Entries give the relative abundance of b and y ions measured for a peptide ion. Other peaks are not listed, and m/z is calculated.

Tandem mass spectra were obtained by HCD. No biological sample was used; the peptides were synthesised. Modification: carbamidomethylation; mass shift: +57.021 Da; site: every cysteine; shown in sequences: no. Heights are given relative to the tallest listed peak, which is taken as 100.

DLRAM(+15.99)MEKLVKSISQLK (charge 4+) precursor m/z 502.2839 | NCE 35
147.113 ; intensité 50 "y1"
229.118 ; intensité 21 "b2"
260.197 ; intensité 29 "y2"
294.689 ; intensité 8 "y5++"
302.150 ; intensité 12 "b5++"
338.205 ; intensité 8 "y6++"
385.219 ; intensité 4 "b3"
402.253 ; intensité 4 "y7++"
456.257 ; intensité 12 "b4"
473.588 ; intensité 21 "b12+++"
475.287 ; intensité 100 "y4"
508.329 ; intensité 12 "y9++"
511.283 ; intensité 8 "b13+++"
541.305 ; intensité 4 "y14+++"
552.781 ; intensité 29 "b9++"
572.377 ; intensité 17 "y10++"
582.980 ; intensité 8 "b15+++"
588.372 ; intensité 29 "y5"
593.339 ; intensité 25 "y15+++"
602.315 ; intensité 42 "b10++"
603.292 ; intensité 25 "b5"
631.034 ; intensité 8 "y16+++"
636.898 ; intensité 4 "y11++"
666.362 ; intensité 29 "b11++"
675.404 ; intensité 54 "y6"
702.418 ; intensité 8 "y12++"
709.878 ; intensité 4 "b12++"
734.332 ; intensité 4 "b6"
803.499 ; intensité 8 "y7"
863.375 ; intensité 12 "b7"
873.966 ; intensité 4 "b15++"

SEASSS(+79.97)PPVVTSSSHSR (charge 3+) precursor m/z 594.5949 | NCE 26
175.119 ; intensité 5 "y1"
217.082 ; intensité 58 "b2"
262.151 ; intensité 4 "y2"
288.119 ; intensité 19 "b3"
330.657 ; intensité 5 "y6++"
375.151 ; intensité 7 "b4"
381.180 ; intensité 9 "y7++"
430.715 ; intensité 5 "y8++"
573.274 ; intensité 13 "y5"
577.302 ; intensité 100 "y11++"
660.306 ; intensité 13 "y6"
660.801 ; intensité 6 "y12++"
704.317 ; intensité 17 "y13++"
747.833 ; intensité 40 "y14++"
761.354 ; intensité 29 "y7"
783.351 ; intensité 47 "y15++"
860.422 ; intensité 16 "y8"
1056.543 ; intensité 7 "y10"
1153.596 ; intensité 5 "y11"

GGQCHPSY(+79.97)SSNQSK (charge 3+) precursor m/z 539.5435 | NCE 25
115.050 ; intensité 25 "b2"
243.109 ; intensité 8 "b3"
476.246 ; intensité 6 "y4"
539.216 ; intensité 56 "y9++"
563.278 ; intensité 8 "y5"
607.746 ; intensité 16 "y10++"
650.310 ; intensité 18 "y6"
687.761 ; intensité 100 "y11++"
1077.425 ; intensité 25 "y9"

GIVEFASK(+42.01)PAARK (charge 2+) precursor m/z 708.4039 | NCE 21
147.113 ; intensité 6 "y1"
171.113 ; intensité 10 "b2"
270.181 ; intensité 24 "b3"
303.214 ; intensité 4 "y2"
399.224 ; intensité 20 "b4"
509.296 ; intensité 35 "y9++"
542.341 ; intensité 100 "y5"
546.292 ; intensité 20 "b5"
573.817 ; intensité 42 "y10++"
617.329 ; intensité 22 "b6"
623.351 ; intensité 68 "y11++"
635.351 ; intensité 6 "b12++"
679.893 ; intensité 5 "y12++"
704.361 ; intensité 16 "b7"
712.446 ; intensité 20 "y6"
799.478 ; intensité 55 "y7"
870.516 ; intensité 60 "y8"
874.467 ; intensité 27 "b8"
1017.584 ; intensité 48 "y9"
1042.557 ; intensité 5 "b10"
1146.627 ; intensité 26 "y10"
1269.695 ; intensité 6 "b12"

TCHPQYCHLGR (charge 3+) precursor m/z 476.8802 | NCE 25
175.119 ; intensité 1 "y1"
232.140 ; intensité 5 "y2"
241.645 ; intensité 3 "y4++"
262.086 ; intensité 13 "b2"
321.661 ; intensité 3 "y5++"
345.224 ; intensité 9 "y3"
399.145 ; intensité 19 "b3"
403.192 ; intensité 3 "y6++"
467.222 ; intensité 3 "y7++"
474.179 ; intensité 2 "b7++"
482.283 ; intensité 11 "y4"
515.748 ; intensité 100 "y8++"
542.708 ; intensité 5 "b8++"
584.277 ; intensité 58 "y9++"
599.250 ; intensité 2 "b9++"
624.256 ; intensité 3 "b5"
642.314 ; intensité 5 "y5"
664.293 ; intensité 6 "y10++"
787.319 ; intensité 3 "b6"
805.377 ; intensité 9 "y6"
933.436 ; intensité 3 "y7"
947.350 ; intensité 3 "b7"
1030.489 ; intensité 4 "y8"

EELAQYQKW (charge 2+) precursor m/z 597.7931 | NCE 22
205.097 ; intensité 62 "y1"
259.092 ; intensité 67 "b2"
333.192 ; intensité 84 "y2"
372.177 ; intensité 24 "b3"
376.690 ; intensité 6 "y5++"
412.208 ; intensité 10 "y6++"
443.214 ; intensité 13 "b4"
461.251 ; intensité 33 "y3"
468.751 ; intensité 26 "y7++"
571.272 ; intensité 17 "b5"
624.314 ; intensité 100 "y4"
734.336 ; intensité 22 "b6"
752.373 ; intensité 73 "y5"
823.410 ; intensité 93 "y6"
862.394 ; intensité 20 "b7"
936.494 ; intensité 68 "y7"
990.489 ; intensité 25 "b8"
1065.536 ; intensité 5 "y8"

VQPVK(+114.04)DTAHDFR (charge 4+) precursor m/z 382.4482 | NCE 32
175.119 ; intensité 11 "y1"
228.134 ; intensité 22 "b2"
287.640 ; intensité 39 "y4++"
322.187 ; intensité 100 "y2"
323.159 ; intensité 5 "y5++"
325.187 ; intensité 1 "b3"
373.683 ; intensité 10 "y6++"
431.196 ; intensité 11 "y7++"
433.886 ; intensité 12 "y10+++"
437.214 ; intensité 37 "y3"
451.558 ; intensité 4 "b11+++"
552.265 ; intensité 13 "y8++"
574.273 ; intensité 32 "y4"
601.799 ; intensité 7 "y9++"
645.310 ; intensité 13 "y5"
746.358 ; intensité 17 "y6"
861.385 ; intensité 25 "y7"
1103.523 ; intensité 1 "y8"

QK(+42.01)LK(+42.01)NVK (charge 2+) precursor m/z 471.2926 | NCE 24
147.113 ; intensité 46 "y1"
246.181 ; intensité 11 "y2"
299.171 ; intensité 13 "b2"
322.211 ; intensité 3 "y5++"
360.224 ; intensité 49 "y3"
398.240 ; intensité 3 "b6++"
407.263 ; intensité 3 "y6++"
412.255 ; intensité 30 "b3"
530.330 ; intensité 83 "y4"
643.414 ; intensité 100 "y5"

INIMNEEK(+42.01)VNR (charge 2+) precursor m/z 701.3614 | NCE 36
175.119 ; intensité 11 "y1"
228.134 ; intensité 100 "b2"
289.162 ; intensité 12 "y2"
341.218 ; intensité 15 "b3"
388.230 ; intensité 9 "y3"
558.336 ; intensité 19 "y4"
687.378 ; intensité 25 "y5"
816.421 ; intensité 19 "y6"
930.464 ; intensité 63 "y7"
1061.504 ; intensité 71 "y8"
1174.589 ; intensité 27 "y9"
1288.631 ; intensité 8 "y10"

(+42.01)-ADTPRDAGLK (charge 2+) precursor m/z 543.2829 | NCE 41
147.113 ; intensité 100 "y1"
229.082 ; intensité 33 "b2"
260.197 ; intensité 16 "y2"
317.218 ; intensité 11 "y3"
330.130 ; intensité 8 "b3"
378.722 ; intensité 11 "y7++"
388.255 ; intensité 37 "y4"
429.246 ; intensité 16 "y8++"
470.230 ; intensité 16 "b9++"
486.759 ; intensité 2 "y9++"
503.282 ; intensité 5 "y5"
583.283 ; intensité 9 "b5"
659.383 ; intensité 4 "y6"
698.310 ; intensité 38 "b6"
756.436 ; intensité 43 "y7"
769.348 ; intensité 10 "b7"
826.369 ; intensité 93 "b8"
857.484 ; intensité 10 "y8"
939.453 ; intensité 17 "b9"
972.511 ; intensité 11 "y9"

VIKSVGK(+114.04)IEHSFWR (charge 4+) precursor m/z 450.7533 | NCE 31
175.119 ; intensité 8 "y1"
213.160 ; intensité 8 "b2"
361.198 ; intensité 11 "y2"
366.682 ; intensité 15 "y5++"
406.212 ; intensité 4 "y8+++"
428.287 ; intensité 3 "b4"
431.204 ; intensité 5 "y6++"
487.746 ; intensité 13 "y7++"
508.267 ; intensité 20 "y3"
529.951 ; intensité 58 "y12+++"
542.631 ; intensité 3 "b13+++"
567.646 ; intensité 17 "y13+++"
584.377 ; intensité 2 "b6"
595.299 ; intensité 36 "y4"
608.815 ; intensité 26 "y8++"
637.325 ; intensité 51 "y9++"
686.860 ; intensité 24 "y10++"
730.376 ; intensité 100 "y11++"
732.358 ; intensité 25 "y5"
794.423 ; intensité 15 "y12++"
861.400 ; intensité 22 "y6"
974.484 ; intensité 16 "y7"
1273.644 ; intensité 2 "y9"

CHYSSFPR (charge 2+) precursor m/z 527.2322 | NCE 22
175.119 ; intensité 3 "y1"
272.172 ; intensité 8 "y2"
298.097 ; intensité 78 "b2"
419.240 ; intensité 4 "y3"
447.217 ; intensité 32 "y7++"
461.160 ; intensité 24 "b3"
506.272 ; intensité 10 "y4"
548.192 ; intensité 5 "b4"
593.304 ; intensité 41 "y5"
635.224 ; intensité 3 "b5"
756.367 ; intensité 100 "y6"
782.293 ; intensité 5 "b6"
893.426 ; intensité 1 "y7"

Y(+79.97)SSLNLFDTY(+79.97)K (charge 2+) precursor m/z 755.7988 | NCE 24
147.113 ; intensité 9 "y1"
331.069 ; intensité 30 "b2"
390.142 ; intensité 8 "y2"
418.101 ; intensité 26 "b3"
491.190 ; intensité 26 "y3"
531.185 ; intensité 8 "b4"
606.217 ; intensité 68 "y4"
645.228 ; intensité 11 "b5"
753.286 ; intensité 100 "y5"
758.312 ; intensité 25 "b6"
866.370 ; intensité 42 "y6"
905.380 ; intensité 9 "b7"
980.412 ; intensité 78 "y7"
1020.407 ; intensité 7 "b8"
1093.497 ; intensité 29 "y8"
1180.529 ; intensité 45 "y9"